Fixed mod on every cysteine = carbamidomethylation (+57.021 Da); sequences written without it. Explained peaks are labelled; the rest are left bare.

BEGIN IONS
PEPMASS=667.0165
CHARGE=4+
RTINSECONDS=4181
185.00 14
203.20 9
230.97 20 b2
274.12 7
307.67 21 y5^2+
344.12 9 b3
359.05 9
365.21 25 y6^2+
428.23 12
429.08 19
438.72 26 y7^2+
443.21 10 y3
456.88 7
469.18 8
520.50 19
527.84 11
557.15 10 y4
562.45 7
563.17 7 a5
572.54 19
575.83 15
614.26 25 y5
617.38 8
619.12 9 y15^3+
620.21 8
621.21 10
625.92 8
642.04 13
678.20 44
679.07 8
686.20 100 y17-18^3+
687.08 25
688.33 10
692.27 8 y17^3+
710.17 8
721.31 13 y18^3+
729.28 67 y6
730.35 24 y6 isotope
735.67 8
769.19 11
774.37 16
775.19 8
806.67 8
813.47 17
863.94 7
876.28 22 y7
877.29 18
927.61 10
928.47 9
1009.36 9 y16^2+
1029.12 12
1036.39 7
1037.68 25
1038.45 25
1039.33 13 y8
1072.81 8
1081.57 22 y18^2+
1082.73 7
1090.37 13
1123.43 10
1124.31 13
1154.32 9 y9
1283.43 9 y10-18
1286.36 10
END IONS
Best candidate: DDICSGYETHGEFDYFN(deam)GNHMR
ID confidence: 99%
Close rivals: none
Mods: deamidation on N17 | Calculated monoisotopic mass: 2664.0282 Da | Explained intensity: 46% | From protein: Uncharacterized protein (HMPREF0389_00225, D6GRL9) | Position in protein: 130-151 | Neutral mass: 2664.037 Da | Order taken from the database: E8-F13, H20-R22

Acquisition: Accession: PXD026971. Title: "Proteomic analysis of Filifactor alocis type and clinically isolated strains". Material from Filifactor alocis was analysed. Sample details: material: cells; medium: fastidious anaerobe agar; time: 3 days; extract: tryptic digest (PreOmics iST). enzyme=trypsin. MS instrument: Orbitrap Fusion | fragmentation: HCD. MS2 resolution: low (0.5 m/z tolerance).